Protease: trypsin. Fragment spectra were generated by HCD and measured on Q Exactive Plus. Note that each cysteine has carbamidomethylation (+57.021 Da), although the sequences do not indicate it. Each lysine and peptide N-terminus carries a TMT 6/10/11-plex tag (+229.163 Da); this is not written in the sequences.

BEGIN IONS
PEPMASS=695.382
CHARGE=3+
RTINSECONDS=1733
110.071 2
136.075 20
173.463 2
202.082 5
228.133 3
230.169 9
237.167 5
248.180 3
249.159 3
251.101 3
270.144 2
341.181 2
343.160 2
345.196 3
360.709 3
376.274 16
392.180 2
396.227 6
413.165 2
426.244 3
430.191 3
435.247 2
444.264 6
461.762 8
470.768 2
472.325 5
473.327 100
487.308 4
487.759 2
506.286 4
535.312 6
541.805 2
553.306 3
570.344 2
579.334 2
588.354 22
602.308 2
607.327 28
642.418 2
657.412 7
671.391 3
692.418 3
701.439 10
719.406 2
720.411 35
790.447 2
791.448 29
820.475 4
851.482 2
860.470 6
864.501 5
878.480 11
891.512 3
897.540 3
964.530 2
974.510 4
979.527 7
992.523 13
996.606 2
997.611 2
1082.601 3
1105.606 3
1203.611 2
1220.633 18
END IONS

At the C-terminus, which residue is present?
K = lysine.

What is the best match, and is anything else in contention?
- DVYIASNLDYIDPK (99%)

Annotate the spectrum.
136.08 Imm-Y, 202.08 internal-SN, 228.13 internal-NL, 230.17 cleaved tag, 237.17 y(2)²⁺, 343.16 internal-NLD, 345.20 b(1), 376.27 y(1), 392.18 internal-LDY, 430.19 internal-SNLD, 444.26 b(2), 473.33 y(2), 570.34 y(3)-H2O, 579.33 a(3), 588.35 y(3), 607.33 b(3), 692.42 a(4), 701.44 y(4), 720.41 b(4), 791.45 b(5), 860.47 b(6)-H2O, 864.50 y(5), 878.48 b(6), 964.53 a(7), 974.51 b(7)-H2O, 979.53 y(6), 992.52 b(7), 1105.61 b(8), 1203.61 b(9)-NH3, 1220.63 b(9)

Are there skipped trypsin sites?
No.